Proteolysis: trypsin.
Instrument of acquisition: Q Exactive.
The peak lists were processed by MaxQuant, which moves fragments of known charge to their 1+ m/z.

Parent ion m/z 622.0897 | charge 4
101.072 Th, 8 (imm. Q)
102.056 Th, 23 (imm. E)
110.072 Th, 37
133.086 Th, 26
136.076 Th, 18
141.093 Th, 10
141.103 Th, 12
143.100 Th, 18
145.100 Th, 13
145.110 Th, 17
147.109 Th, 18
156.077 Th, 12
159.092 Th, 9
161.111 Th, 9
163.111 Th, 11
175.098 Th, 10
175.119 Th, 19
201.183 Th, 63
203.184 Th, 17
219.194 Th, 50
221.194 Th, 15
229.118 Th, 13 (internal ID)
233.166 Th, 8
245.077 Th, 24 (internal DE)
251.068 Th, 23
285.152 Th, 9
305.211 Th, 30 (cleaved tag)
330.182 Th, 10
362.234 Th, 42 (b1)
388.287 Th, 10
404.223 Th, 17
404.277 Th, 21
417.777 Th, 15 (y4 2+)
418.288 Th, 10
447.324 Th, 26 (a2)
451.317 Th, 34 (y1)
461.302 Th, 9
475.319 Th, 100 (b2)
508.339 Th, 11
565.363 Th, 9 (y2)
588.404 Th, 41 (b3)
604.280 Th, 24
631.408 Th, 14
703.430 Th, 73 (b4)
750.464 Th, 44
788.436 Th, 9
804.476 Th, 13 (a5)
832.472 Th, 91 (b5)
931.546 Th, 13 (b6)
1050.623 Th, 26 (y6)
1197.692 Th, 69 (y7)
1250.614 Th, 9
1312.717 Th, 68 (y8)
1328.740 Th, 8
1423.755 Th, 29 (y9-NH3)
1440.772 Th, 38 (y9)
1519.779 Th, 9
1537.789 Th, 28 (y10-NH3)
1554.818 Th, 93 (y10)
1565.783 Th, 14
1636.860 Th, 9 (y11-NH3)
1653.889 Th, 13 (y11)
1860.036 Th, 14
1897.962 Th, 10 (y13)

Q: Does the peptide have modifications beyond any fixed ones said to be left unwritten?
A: Yes, the peptide bears an iTRAQ 8-plex tag on the N-terminus, deamidation on N12 and an iTRAQ 8-plex tag on K16.

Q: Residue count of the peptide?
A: 16 amino acid residues.

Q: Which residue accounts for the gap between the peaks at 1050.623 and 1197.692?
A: Difference 147.069, in line with phenylalanine (F) (residue mass 147.068).

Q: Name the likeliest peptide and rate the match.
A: (itraq8)-GLIDEVNQDFTN(deam)RINK(itraq8)
Assignment confidence: almost certain

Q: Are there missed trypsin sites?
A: 1 (after R13).

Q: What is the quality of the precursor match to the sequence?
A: With a calculated m/z of 622.0931, the error comes to -5.5 ppm.

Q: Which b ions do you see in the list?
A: b1, b2, b3, b4, b5 and b6.